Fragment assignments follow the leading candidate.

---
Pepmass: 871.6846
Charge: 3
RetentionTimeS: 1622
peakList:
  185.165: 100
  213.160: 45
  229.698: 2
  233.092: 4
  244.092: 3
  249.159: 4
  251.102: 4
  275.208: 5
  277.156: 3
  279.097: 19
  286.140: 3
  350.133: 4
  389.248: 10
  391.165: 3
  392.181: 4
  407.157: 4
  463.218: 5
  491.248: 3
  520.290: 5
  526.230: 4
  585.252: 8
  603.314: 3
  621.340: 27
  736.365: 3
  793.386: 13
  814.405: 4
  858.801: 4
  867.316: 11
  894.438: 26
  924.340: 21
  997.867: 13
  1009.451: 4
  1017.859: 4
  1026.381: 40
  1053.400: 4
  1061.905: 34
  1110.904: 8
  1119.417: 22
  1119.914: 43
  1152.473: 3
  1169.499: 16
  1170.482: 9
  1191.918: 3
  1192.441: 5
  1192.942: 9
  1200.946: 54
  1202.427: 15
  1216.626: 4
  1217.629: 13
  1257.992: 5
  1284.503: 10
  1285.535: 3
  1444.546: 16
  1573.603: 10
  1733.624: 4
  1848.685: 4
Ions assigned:
| m/z | ion |
|---|---|
| 275.21 | y2 |
| 389.25 | y3 |
| 520.29 | y4 |
| 621.34 | y5 |
| 736.37 | y6 |
| 793.39 | y7 |
| 894.44 | y8 |
| 1009.45 | y9 |
| 585.25 | y10(2+) |
| 1284.50 | y11 |
| 1573.60 | y13 |
| 1733.62 | y14 |
| 867.32 | y14(2+) |
| 924.34 | y15(2+) |
| 997.87 | y16(2+) |
| 1026.38 | y17(2+) |
| 1061.91 | y18(2+) |
| 1119.42 | y19(2+) |
| 1200.95 | y20(2+) |
| 213.16 | b2 |
| 491.25 | b4 |
| 1169.50 | b10 |
| 1444.55 | b12 |
| 858.80 | y14-17(2+) |
| 1017.86 | y17-17(2+) |
| 1053.40 | y18-17(2+) |
| 1110.90 | y19-17(2+) |
| 1191.92 | y20-18(2+) |
| 1192.44 | y20-17(2+) |
| 1152.47 | b10-17 |
| 185.17 | a2 |
| 244.09 | internal-DAG |
| 249.16 | internal-LY-28 |
| 251.10 | internal-YD-28 |
| 277.16 | internal-LY |
| 279.10 | internal-YD |
| 350.13 | internal-YDA |
| 392.18 | internal-LYD |
| 407.16 | internal-YDAG |
| 463.22 | internal-LYDA |
| 1119.91 | y19(2+) isotope |
| 1192.94 | y20-17(2+) isotope |
Sequence: VLYDAGFNC[+57.0215]EC[+57.0215]DC[+57.0215]DTGDTMNKK (confidence 99%)
Elemental formula: C105H161N29O41S4
Monoisotopic mass: 2612.0288 Da
Cleavages seen: 19 of 21
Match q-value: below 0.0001
From protein: threonine--tRNA ligase (NEZAVI_LOCUS11481, A0A9P0HIP2)
Taxon: Nezara viridula
Observed mass: 2612.032 Da

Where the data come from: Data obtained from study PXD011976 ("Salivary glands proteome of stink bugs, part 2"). Sample species: Nezara viridula. Conditions of this sample: material: salivary glands; sex and stage: mature female; extract: soluble protein extract, trypsin digest. The protein sample was treated with trypsin for digestion. Spectrometer: Q Exactive Plus.